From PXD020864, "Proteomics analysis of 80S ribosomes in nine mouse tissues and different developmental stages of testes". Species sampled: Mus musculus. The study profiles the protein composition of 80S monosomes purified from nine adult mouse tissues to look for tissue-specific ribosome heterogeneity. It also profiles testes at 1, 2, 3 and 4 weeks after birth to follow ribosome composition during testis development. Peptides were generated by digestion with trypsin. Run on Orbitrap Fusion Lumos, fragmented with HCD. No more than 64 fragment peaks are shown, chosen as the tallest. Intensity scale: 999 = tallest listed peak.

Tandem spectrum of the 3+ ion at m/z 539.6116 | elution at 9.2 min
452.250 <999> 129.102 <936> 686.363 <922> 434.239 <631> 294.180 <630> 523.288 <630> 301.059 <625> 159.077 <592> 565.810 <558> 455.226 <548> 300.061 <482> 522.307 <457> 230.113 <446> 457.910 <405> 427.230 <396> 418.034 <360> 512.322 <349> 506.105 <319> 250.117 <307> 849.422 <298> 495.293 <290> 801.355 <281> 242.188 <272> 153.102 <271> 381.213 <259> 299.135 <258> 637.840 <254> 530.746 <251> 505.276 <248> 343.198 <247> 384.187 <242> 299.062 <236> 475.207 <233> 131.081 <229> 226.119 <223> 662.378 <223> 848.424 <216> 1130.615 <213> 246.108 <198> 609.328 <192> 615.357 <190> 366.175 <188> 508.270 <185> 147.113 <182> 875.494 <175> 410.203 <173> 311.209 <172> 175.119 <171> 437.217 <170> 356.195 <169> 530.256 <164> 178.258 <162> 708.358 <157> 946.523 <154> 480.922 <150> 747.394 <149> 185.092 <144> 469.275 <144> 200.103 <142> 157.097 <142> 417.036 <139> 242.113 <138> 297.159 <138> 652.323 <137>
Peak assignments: y1-H2O+ (129.102) | a2+ (131.081) | y1+ (147.113) | b2+ (159.077) | b3+ (246.108) | y15+++ (457.910) | y12++ (565.810) | y13++ (609.328) | y14++ (637.840) | y6+ (662.378) | y15++ (686.363) | y9+ (875.494) | y10+ (946.523) | y12+ (1130.615)
Sequences that fit: {"TGSPGSPSAGGVQSTAKK": "99%"}
Mods: none
Matched intensity: 27%
Backbone bonds with an ion: 9 of 17
Protein: Cytoplasmic dynein 1 light intermediate chain 2 (Dync1li2, Q6PDL0)
Position in protein: 441-458
Taxon: Mus musculus
Measured neutral mass: 1615.813 Da
Order taken from the database: T1-G2, P7-S8, G10-V12, Q13-K17